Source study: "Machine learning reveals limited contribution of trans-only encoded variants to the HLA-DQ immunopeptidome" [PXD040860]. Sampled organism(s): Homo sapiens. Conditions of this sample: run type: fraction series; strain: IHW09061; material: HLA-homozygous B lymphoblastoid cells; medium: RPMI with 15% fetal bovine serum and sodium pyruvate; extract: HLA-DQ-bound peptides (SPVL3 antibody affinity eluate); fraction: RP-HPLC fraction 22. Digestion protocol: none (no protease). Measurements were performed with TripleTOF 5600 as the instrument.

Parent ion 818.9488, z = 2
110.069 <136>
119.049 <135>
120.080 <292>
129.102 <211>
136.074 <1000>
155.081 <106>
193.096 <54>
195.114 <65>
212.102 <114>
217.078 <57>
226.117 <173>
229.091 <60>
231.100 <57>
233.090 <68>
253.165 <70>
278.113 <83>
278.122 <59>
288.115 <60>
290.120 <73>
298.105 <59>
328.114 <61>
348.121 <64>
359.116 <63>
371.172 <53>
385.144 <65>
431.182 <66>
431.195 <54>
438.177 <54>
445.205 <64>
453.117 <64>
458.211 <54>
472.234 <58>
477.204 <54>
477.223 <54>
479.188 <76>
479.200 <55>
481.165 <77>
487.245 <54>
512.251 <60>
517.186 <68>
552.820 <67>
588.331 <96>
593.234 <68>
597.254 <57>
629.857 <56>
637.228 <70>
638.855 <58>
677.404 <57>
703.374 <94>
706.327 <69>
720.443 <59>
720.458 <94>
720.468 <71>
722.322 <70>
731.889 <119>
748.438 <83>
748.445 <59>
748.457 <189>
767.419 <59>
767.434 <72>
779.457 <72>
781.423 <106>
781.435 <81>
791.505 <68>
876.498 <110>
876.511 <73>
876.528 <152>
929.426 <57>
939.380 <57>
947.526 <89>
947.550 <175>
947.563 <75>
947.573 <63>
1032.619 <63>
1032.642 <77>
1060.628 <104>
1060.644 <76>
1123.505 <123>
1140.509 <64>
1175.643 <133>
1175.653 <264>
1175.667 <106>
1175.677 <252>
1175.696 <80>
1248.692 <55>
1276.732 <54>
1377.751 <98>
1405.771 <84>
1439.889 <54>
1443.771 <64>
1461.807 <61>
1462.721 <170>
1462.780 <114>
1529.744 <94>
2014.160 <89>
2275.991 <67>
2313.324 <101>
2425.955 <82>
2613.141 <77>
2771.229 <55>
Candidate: APGPGRLVAQLDTEGVG
Conf.: 0.99
Elemental formula: C70H117N21O24
Monoisotopic mass: 1635.8580 Da
Error: +15.3 ppm
Protein: Immunoglobulin superfamily member 8 (IGSF8, Q969P0)
Protein positions: 352-368
Precursor neutral mass: 1635.883 Da
Order taken from the database: A1-G3, P4-V8, A9-Q10
Identified fragments:
b3 226.117
b8 748.445
b10 947.550
b11 1060.628
b12 1175.653
b12++ 588.331
b13 1276.732
b13++ 638.855
b14 1405.771
b14++ 703.374
b15 1462.780
b15++ 731.889
b16++ 781.423
b13-H2O++ 629.857
a8 720.458
a11 1032.642
a13 1248.692
a14 1377.751